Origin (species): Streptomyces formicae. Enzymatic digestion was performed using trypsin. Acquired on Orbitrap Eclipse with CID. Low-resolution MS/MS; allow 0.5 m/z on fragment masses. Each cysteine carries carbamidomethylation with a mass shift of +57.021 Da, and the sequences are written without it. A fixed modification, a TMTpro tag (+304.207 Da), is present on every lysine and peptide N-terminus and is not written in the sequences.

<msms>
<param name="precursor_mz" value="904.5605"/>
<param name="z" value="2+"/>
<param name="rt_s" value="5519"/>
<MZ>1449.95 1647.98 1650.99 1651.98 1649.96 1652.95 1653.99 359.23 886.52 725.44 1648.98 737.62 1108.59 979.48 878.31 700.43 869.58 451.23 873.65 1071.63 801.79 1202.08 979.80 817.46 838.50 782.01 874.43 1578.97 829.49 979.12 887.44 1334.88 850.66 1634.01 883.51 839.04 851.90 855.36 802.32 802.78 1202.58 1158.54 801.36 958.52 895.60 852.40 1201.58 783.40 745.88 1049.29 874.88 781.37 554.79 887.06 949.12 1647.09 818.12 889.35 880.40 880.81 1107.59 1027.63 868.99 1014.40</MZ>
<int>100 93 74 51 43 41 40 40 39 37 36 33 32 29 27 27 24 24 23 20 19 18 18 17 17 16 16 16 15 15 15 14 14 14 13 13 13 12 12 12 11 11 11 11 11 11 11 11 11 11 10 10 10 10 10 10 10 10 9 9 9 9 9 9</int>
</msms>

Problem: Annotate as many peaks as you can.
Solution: 359.23 (y3), 700.43 (y6), 725.44 (b7(2+)), 737.62 (b1), 829.49 (y7), 850.66 (b2), 895.60 (prec-H2O(2+)), 958.52 (y8), 979.48 (b3), 1071.63 (y9), 1108.59 (b4), 1334.88 (b6), 1449.95 (b7), 1634.01 (b9)

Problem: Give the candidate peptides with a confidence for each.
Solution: KIEELLDLAR
How sure: almost certain, 99%
Also possible: none close

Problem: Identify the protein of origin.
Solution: DNA-binding protein in cluster with Type I restriction-modification system (KY5_2653c, A0A291Q7G7), residues 71 to 80.

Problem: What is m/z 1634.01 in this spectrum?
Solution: m/z 1634.01 is due to b9, that is, the first 9 residues (KIEELLDLA), charge 1+.

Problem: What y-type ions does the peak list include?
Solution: y3, y6, y7, y8 and y9.